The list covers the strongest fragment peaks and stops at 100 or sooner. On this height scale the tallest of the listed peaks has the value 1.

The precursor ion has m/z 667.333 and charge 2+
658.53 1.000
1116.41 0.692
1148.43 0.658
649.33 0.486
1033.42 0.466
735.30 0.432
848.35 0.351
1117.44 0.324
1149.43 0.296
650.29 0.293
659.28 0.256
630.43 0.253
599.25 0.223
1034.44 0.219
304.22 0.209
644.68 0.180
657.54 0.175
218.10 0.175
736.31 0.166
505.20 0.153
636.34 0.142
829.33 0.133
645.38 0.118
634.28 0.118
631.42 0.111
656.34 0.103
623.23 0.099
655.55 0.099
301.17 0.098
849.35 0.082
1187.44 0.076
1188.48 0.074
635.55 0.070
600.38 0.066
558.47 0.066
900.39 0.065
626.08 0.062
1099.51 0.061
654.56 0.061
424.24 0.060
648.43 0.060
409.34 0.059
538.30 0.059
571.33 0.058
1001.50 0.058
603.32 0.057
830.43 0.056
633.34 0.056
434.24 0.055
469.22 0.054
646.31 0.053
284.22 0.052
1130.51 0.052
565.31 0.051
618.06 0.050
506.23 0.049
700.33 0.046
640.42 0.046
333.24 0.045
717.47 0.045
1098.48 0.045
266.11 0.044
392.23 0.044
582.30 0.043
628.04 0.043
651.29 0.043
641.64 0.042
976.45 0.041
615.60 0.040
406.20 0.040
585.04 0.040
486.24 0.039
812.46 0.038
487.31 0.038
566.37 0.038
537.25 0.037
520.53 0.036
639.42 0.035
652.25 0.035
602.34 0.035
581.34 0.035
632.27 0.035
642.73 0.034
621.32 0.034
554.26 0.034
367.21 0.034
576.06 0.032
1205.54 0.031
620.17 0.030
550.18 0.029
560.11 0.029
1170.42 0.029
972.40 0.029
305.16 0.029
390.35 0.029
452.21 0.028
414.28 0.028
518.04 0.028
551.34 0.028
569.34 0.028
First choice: [Carbamidomethyl]-KDGQITEATDAK
Certainty: 70%
Observed mass: 1332.651 Da
Peak assignments:
- y(2), 218.10
- b(2), 301.17
- y(3), 333.24
- y(4), 434.24
- b(4)-NH3, 469.22
- b(4), 486.24
- y(5), 505.20
- y(5) 13C, 506.23
- a(5), 571.33
- b(5)-H2O, 581.34
- b(5)-NH3, 582.30
- b(5), 599.25
- b(5) 13C, 600.38
- y(6), 634.28
- precursor-H2O++, 658.53
- precursor-NH3++, 659.28
- b(6), 700.33
- y(7), 735.30
- y(7) 13C, 736.31
- b(7), 829.33
- y(8), 848.35
- y(8) 13C, 849.35
- b(8), 900.39
- y(9), 976.45
- b(9), 1001.50
- y(10), 1033.42
- y(10) 13C, 1034.44
- b(10)-H2O, 1098.48
- b(10)-NH3, 1099.51
- b(10), 1116.41
- b(10) 13C, 1117.44
- y(11)-H2O, 1130.51
- y(11), 1148.43
- y(11) 13C, 1149.43
- b(11)-NH3, 1170.42
- b(11), 1187.44

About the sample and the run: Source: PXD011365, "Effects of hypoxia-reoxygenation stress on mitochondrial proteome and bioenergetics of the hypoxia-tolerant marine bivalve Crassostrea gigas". The sample was obtained from Magallana gigas. Recorded for this sample: material: gill mitochondria; extract: phosphoprotein-enriched mitochondrial proteins. Digestion enzyme: trypsin. The fragments were produced by CID. Fragment tolerance: 0.5 m/z.